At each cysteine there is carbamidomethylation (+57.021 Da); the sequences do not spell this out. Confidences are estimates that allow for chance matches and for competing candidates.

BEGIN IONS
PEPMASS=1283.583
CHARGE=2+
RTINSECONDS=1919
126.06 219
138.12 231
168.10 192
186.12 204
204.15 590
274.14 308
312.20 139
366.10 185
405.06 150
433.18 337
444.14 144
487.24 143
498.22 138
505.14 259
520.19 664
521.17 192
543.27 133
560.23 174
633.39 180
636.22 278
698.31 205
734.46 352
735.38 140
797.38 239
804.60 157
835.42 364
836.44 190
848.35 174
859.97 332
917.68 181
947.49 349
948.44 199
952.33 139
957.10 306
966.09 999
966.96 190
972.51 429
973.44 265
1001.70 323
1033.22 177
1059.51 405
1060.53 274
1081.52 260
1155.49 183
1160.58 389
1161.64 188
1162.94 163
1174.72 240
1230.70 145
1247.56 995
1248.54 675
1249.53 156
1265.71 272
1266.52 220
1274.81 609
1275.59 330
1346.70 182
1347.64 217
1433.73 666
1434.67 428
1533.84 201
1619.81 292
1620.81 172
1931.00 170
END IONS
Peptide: MSGECAPN(deam)VSVSVSTSHTTISGGGSR, very strong
Modified residues: deamidation on N8
Bonds covered: 18 of 25
Identified fragments: 405.06 b4; 433.18 y5; 520.19 y6; 521.17 y6 iso1; 633.39 y7; 636.22 b6; 734.46 y8; 735.38 y8 iso1; 835.42 y9; 836.44 y9 iso1; 848.35 b8; 859.97 y18²⁺; 917.68 y19²⁺; 947.49 b9; 948.44 b9 iso1; 957.10 y20-H2O²⁺; 966.09 y20²⁺; 972.51 y10; 973.44 y10 iso1; 1001.70 y21²⁺; 1059.51 y11; 1060.53 y11 iso1; 1081.52 y22²⁺; 1160.58 y12; 1161.64 y12 iso1; 1174.72 y24²⁺; 1247.56 y13; 1248.54 y13 iso1; 1274.81 prec-H2O²⁺; 1346.70 y14; 1433.73 y15; 1434.67 y15 iso1; 1619.81 y17; 1620.81 y17 iso1; 1931.00 y20

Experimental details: Organism: Homo sapiens. Experimental condition: material: cerebrospinal fluid. Proteins were digested with trypsin. The peptide ions were fragmented by HCD; the mass spectrometer was Orbitrap Fusion Lumos. MS2 resolution: low (0.5 m/z tolerance).